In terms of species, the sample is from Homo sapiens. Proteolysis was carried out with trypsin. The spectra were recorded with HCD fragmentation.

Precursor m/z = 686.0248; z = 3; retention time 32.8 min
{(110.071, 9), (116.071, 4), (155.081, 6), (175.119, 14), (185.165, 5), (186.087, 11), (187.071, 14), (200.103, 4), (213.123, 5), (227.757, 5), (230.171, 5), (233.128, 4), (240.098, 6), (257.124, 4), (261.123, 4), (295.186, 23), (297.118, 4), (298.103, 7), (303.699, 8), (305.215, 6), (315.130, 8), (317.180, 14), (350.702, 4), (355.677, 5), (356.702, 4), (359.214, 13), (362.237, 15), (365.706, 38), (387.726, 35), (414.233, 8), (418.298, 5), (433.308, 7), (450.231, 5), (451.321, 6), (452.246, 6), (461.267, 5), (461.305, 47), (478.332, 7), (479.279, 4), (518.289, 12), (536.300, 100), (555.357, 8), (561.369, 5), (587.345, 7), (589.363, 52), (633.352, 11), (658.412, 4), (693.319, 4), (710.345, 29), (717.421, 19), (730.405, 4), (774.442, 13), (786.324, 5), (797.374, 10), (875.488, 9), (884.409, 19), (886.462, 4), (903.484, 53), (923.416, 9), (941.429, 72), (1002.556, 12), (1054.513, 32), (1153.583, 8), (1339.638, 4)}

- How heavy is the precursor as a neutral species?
  It is 2055.053 Da, since (m/z − 1.00728) × 3 gives that value.

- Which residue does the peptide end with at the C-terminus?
  The residue is arginine (R).

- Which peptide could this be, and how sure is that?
  (tmtpro)-GVQQGEVLGSSPYTSSR
Estimated confidence: 99%
Next best: none close

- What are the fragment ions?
  941.429 y9, 903.484 b6, 589.363 b3, 461.305 b2, 1054.513 y10, 710.345 y6, 884.409 y8, 717.421 b4, 362.237 b1, 187.071 int. GE, 175.119 y1, 774.442 b5, 1002.556 b7, 186.087 int. QG, 797.374 y7, 923.416 y9-H2O, 875.488 a6, 1153.583 y11, 315.130 int. QGE, 433.308 a2, 305.215 tag ion, 450.231 y4, 561.369 a3, 355.677 y6++, 257.124 int. QQ, 693.319 y6-NH3, 297.118 int. QGE-H2O, 1339.638 y13, 886.462 b6-NH3, 233.128 int. PY-CO, 261.123 int. PY

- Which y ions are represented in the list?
  y1, y4, y6, y7, y8, y9, y10, y11 and y13.

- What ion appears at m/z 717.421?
  For m/z 717.421, the assignment is b4: the first 4 residues (GVQQ), charge 1+.

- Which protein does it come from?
  Proline-, glutamic acid- and leucine-rich protein 1 (PELP1, Q8IZL8), residues 558 to 574.

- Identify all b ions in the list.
  b1, b2, b3, b4, b5, b6 and b7.